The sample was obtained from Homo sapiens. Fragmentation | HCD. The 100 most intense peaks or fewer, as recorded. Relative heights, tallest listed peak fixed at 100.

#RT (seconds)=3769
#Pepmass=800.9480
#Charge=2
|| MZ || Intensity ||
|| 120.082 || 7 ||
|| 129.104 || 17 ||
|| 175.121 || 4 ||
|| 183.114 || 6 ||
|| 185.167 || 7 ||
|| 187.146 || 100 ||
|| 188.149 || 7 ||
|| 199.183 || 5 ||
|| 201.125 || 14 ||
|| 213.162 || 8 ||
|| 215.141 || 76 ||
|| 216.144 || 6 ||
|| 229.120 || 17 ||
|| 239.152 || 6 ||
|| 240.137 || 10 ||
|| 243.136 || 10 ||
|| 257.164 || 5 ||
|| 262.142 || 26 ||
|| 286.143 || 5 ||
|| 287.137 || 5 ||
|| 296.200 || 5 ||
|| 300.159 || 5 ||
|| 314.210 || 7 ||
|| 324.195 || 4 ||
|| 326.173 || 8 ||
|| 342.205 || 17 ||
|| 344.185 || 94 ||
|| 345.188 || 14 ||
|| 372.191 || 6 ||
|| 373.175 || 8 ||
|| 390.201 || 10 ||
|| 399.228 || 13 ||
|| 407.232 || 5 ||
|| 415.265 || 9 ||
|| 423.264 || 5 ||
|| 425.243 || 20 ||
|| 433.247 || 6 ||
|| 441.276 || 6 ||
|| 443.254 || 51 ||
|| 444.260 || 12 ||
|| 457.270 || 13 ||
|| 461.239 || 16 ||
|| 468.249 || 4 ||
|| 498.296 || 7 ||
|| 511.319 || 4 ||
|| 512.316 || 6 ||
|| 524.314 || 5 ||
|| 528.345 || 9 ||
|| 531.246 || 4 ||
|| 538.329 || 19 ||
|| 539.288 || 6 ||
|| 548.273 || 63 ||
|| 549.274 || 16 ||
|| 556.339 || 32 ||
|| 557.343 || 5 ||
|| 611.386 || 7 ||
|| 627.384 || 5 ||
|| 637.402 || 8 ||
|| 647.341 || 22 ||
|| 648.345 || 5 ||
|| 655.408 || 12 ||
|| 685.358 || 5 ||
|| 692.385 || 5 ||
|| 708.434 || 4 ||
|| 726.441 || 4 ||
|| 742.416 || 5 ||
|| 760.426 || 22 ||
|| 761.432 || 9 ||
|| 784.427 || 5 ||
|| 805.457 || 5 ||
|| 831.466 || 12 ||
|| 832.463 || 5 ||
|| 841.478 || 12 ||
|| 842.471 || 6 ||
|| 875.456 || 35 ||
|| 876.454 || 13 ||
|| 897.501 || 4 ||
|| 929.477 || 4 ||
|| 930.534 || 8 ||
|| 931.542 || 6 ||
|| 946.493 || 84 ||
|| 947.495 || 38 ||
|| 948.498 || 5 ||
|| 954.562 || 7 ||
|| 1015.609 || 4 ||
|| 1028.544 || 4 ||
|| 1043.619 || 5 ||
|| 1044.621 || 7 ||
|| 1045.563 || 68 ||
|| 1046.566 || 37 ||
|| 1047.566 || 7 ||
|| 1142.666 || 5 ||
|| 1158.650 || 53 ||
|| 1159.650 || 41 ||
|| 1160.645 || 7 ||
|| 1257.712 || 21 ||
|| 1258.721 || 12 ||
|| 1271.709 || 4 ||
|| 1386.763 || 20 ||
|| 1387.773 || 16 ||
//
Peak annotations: 185.167 (int(VL-CO)); 187.146 (a2); 188.149 (a2 13C); 201.125 (int(EV-CO)); 213.162 (int(VL)); 215.141 (b2); 216.144 (b2 13C); 229.120 (int(EV)); 243.136 (int(LE)); 257.164 (int(QK)); 262.142 (y2); 286.143 (int(VAD)); 287.137 (int(SAQ)); 300.159 (int(ADL)); 324.195 (int(LEV-H2O)); 326.173 (b3-H2O); 342.205 (int(LEV)); 344.185 (b3); 345.188 (b3 13C); 372.191 (y3-H2O); 373.175 (y3-NH3); 390.201 (y3); 399.228 (int(LVAD)); 425.243 (b4-H2O); 441.276 (int(EVLV)); 443.254 (b4); 444.260 (b4 13C); 461.239 (y4); 528.345 (a5); 531.246 (y5-NH3); 538.329 (b5-H2O); 548.273 (y5); 549.274 (y5 13C); 556.339 (b5); 557.343 (b5 13C); 637.402 (b6-H2O); 647.341 (y6); 648.345 (y6 13C); 655.408 (b6); 708.434 (b7-H2O); 726.441 (b7); 742.416 (y7-H2O); 760.426 (y7); 761.432 (y7 13C); 841.478 (b8); 875.456 (y8); 876.454 (y8 13C); 946.493 (y9); 947.495 (y9 13C); 948.498 (y9 13C2); 954.562 (b9); 1028.544 (y10-NH3); 1045.563 (y10); 1046.566 (y10 13C); 1047.566 (y10 13C2); 1158.650 (y11); 1159.650 (y11 13C); 1160.645 (y11 13C2); 1257.712 (y12); 1258.721 (y12 13C); 1386.763 (y13); 1387.773 (y13 13C)
First choice: TLEVLVADLVSAQKD
Confidence: very strong
Mods: none
Precursor mass error: +5.9 ppm
Intensity explained: 84%
Bond coverage: 12 of 14
Source protein: Baculoviral IAP repeat-containing protein 8 (BIRC8, Q96P09)
Species: Homo sapiens
Observed mass: 1599.881 Da
Order not shown by the fragments: T1-L2, K14-D15